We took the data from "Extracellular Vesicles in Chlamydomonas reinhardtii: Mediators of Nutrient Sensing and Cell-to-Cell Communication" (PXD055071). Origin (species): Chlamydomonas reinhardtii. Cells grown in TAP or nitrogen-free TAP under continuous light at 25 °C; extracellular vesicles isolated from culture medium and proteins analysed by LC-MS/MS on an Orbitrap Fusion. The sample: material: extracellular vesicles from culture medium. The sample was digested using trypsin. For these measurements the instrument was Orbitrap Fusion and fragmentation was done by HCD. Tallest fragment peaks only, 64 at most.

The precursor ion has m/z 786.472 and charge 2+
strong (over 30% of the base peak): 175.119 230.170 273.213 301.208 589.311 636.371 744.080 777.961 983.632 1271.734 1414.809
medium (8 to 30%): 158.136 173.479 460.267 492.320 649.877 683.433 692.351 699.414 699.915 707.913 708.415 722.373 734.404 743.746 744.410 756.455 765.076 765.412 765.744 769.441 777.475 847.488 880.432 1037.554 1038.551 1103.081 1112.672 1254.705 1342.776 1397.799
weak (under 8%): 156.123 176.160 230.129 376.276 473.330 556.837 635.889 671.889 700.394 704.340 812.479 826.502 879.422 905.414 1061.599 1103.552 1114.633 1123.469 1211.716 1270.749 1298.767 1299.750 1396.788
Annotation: {"175.119": "y1 +R", "460.267": "y3 +WV", "589.311": "y4 +E", "704.340": "y5 +D", "1061.599": "y6 +K(tmt)", "1271.734": "y8 +PI", "636.371": "y8++", "301.208": "b1 +(tmt)-A", "983.632": "b5", "492.320": "b5++", "1112.672": "b6 +E", "556.837": "b6++", "649.877": "b7++ +W", "699.414": "b8++ +V", "1254.705": "y8-NH3", "273.213": "a1", "777.961": "precursor-NH3++", "683.433": "int(PIK(tmt)D)", "230.170": "whole tag", "699.915": "b8++ M+1"}
Best candidate: (tmt)-APIK(tmt)DEWVR
Confidence: very high
PTMs: a TMT 6/10/11-plex tag on the N-terminus and a TMT 6/10/11-plex tag on K4
Explained intensity: 53%
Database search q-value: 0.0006